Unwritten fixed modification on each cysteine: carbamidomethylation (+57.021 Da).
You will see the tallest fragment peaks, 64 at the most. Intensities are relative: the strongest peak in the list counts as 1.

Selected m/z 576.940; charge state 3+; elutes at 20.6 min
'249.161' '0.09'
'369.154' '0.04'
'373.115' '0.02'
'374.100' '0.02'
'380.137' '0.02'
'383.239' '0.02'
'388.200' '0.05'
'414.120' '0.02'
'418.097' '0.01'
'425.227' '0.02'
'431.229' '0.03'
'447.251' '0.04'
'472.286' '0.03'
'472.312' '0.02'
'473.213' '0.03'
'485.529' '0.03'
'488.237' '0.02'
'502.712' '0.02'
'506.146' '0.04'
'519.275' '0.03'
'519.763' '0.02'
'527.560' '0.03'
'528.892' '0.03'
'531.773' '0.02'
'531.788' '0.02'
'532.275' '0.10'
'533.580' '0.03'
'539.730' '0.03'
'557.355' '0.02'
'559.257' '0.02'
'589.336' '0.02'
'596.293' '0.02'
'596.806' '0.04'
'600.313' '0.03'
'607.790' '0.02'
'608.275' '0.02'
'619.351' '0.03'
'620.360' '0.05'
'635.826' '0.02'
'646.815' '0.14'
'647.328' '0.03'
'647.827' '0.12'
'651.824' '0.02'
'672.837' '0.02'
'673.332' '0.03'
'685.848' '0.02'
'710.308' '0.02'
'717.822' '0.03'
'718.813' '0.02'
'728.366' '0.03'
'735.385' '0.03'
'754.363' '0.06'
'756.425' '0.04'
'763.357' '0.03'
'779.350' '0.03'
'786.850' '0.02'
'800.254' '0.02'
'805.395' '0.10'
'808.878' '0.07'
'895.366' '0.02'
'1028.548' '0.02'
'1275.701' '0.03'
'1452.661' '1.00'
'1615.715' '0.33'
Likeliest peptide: LYCTETRPYNQGAR (0.98)
Molecular formula: C73H113N23O24S; Intensity explained: 51%; Cleavages seen: 7 of 13; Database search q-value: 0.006; Order not shown by the fragments: T6-R7, P8-N10, Q11-R14
Identified fragments:
'249.161' '0.09' a2
'369.154' '0.04' ?
'373.115' '0.02' ?
'374.100' '0.02' ?
'380.137' '0.02' ?
'383.239' '0.02' ?
'388.200' '0.05' ?
'414.120' '0.02' ?
'418.097' '0.01' ?
'425.227' '0.02' ?
'431.229' '0.03' y4
'447.251' '0.04' ?
'472.286' '0.03' ?
'472.312' '0.02' ?
'473.213' '0.03' ?
'485.529' '0.03' ?
'488.237' '0.02' ?
'502.712' '0.02' ?
'506.146' '0.04' ?
'519.275' '0.03' ?
'519.763' '0.02' ?
'527.560' '0.03' ?
'528.892' '0.03' ?
'531.773' '0.02' y9 2+
'531.788' '0.02' ?
'532.275' '0.10' ?
'533.580' '0.03' ?
'539.730' '0.03' ?
'557.355' '0.02' ?
'559.257' '0.02' ?
'589.336' '0.02' ?
'596.293' '0.02' y10 2+
'596.806' '0.04' ?
'600.313' '0.03' ?
'607.790' '0.02' ?
'608.275' '0.02' ?
'619.351' '0.03' ?
'620.360' '0.05' ?
'635.826' '0.02' ?
'646.815' '0.14' y11 2+
'647.328' '0.03' ?
'647.827' '0.12' ?
'651.824' '0.02' ?
'672.837' '0.02' ?
'673.332' '0.03' ?
'685.848' '0.02' ?
'710.308' '0.02' ?
'717.822' '0.03' y12-H2O 2+
'718.813' '0.02' ?
'728.366' '0.03' ?
'735.385' '0.03' ?
'754.363' '0.06' ?
'756.425' '0.04' ?
'763.357' '0.03' ?
'779.350' '0.03' ?
'786.850' '0.02' ?
'800.254' '0.02' ?
'805.395' '0.10' y7
'808.878' '0.07' ?
'895.366' '0.02' ?
'1028.548' '0.02' ?
'1275.701' '0.03' ?
'1452.661' '1.00' y12
'1615.715' '0.33' y13

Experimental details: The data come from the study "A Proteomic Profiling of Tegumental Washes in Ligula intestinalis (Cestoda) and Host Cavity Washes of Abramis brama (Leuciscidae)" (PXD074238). Sample conditions: extract: PBS wash with protease inhibitors. The digestion used trypsin. Data acquired on timsTOF Pro.